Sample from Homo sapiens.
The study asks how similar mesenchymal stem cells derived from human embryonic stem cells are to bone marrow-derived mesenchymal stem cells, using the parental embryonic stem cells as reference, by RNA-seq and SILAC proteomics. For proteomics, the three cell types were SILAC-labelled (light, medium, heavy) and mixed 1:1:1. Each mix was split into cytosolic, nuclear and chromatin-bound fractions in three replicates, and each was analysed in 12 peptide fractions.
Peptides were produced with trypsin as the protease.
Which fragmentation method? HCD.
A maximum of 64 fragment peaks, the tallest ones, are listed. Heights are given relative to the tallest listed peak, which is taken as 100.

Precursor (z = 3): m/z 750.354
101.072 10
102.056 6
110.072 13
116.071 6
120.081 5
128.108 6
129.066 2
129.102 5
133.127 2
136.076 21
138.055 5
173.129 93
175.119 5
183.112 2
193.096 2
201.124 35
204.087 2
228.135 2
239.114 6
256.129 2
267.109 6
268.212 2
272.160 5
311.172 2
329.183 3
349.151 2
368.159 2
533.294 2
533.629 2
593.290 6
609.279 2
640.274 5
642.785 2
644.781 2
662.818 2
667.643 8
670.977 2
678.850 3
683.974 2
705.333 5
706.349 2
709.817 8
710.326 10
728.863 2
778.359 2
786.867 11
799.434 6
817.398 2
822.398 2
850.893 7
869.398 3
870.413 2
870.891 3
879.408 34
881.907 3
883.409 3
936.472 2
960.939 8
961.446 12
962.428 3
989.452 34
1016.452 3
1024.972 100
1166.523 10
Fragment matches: 175.119 is y1, 593.290 is y5, 869.398 is y7, 1166.523 is y10, 705.333 is y12^2+, 786.867 is y13^2+, 850.893 is y14^2+, 960.939 is y16^2+, 989.452 is y17^2+, 1024.972 is y18^2+, 201.124 is b2, 272.160 is b3, 329.183 is b4, 879.408 is b16^2+, 778.359 is y13-NH3^2+, 1016.452 is y18-NH3^2+, 183.112 is b2-H2O, 311.172 is b4-H2O, 870.413 is b16-H2O^2+, 870.891 is b16-NH3^2+, 173.129 is a2, 129.066 is internal AG, 228.135 is internal VAG, 349.151 is internal YGQ, 101.072 is Imm-Q, 102.056 is Imm-E, 120.081 is Imm-F, 136.076 is Imm-Y, 961.446 is y16^2+ isotope
Top hit: TVAGYGQYSRPAEFETTSER
Confidence in the match: almost certain, 99%
Modified residues: none | Molecular formula: C97H145N27O35 | Source protein: Ephrin type-B receptor 3 (EPHB3, P54753) | Protein positions: 527-546 | Species: Homo sapiens | Neutral mass: 2248.040 Da | Stretches of unproven order: T1-V2, Y5-G6, S9-R10, P11-E13, F14-E15, T17-E19